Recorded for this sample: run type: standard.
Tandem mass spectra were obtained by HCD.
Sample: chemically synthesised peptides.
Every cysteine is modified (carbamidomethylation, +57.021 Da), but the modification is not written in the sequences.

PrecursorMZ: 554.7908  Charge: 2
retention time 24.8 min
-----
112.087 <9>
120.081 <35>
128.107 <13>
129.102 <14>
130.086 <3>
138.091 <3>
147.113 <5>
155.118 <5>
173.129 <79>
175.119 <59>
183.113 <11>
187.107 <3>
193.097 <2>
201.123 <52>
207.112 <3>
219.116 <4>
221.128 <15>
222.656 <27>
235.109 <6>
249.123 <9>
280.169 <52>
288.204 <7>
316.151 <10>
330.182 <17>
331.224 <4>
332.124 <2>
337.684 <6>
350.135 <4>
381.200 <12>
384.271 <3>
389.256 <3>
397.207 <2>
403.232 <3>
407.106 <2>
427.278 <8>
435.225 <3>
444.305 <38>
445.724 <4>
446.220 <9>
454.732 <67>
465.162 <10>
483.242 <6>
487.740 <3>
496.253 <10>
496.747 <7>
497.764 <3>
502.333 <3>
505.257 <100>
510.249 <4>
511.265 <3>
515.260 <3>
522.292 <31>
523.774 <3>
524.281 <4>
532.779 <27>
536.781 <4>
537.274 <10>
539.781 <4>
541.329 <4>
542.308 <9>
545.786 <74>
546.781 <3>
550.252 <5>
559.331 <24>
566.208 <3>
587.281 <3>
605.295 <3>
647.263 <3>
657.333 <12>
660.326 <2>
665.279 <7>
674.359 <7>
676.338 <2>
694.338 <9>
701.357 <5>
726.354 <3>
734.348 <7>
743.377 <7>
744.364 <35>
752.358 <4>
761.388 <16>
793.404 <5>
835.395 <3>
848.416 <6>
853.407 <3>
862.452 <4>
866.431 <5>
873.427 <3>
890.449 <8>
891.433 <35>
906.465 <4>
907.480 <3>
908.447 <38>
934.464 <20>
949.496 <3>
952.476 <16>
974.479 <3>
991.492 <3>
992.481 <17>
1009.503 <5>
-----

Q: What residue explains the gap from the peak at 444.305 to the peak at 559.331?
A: Gap: 115.026 | Match: aspartate (D) | Residue mass: 115.027

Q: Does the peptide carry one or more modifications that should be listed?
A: No.

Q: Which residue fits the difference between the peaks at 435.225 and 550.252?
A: Gap: 115.027 | Match: aspartate (D) | Residue mass: 115.027

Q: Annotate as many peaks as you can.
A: {"175.119": "y1", "331.224": "y2", "444.305": "y3", "559.331": "y4", "280.169": "y4^2", "674.359": "y5", "337.684": "y5^2", "761.388": "y6", "381.200": "y6^2", "454.732": "y7^2", "1009.503": "y8", "505.257": "y8^2", "201.123": "b2", "435.225": "b4", "550.252": "b5", "665.279": "b6", "934.464": "b8", "427.278": "y3-NH3", "542.308": "y4-NH3", "657.333": "y5-NH3", "743.377": "y6-H2O", "744.364": "y6-NH3", "890.449": "y7-H2O", "891.433": "y7-NH3", "445.724": "y7-H2O^2", "446.220": "y7-NH3^2", "991.492": "y8-H2O", "992.481": "y8-NH3", "496.253": "y8-H2O^2", "496.747": "y8-NH3^2", "183.113": "b2-H2O", "330.182": "b3-H2O", "647.263": "b6-H2O", "173.129": "a2", "906.465": "a8", "545.786": "precursor-H2O^2", "207.112": "internal FS-CO", "221.128": "internal TF-CO", "235.109": "internal FS", "249.123": "internal TF", "332.124": "internal FSD-H2O", "350.135": "internal FSD", "465.162": "internal FSDD", "112.087": "imm(R-NH3)", "120.081": "imm(F)"}

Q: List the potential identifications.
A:
* VTFSDDIRR (0.99)

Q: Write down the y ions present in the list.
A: y1, y2, y3, y4, y5, y6, y7 and y8.

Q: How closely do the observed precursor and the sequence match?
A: Against the calculated m/z of 554.7909, the error is -0.2 ppm.

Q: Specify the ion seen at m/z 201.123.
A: For m/z 201.123, the assignment is b2: the first 2 residues (VT), charge 1+.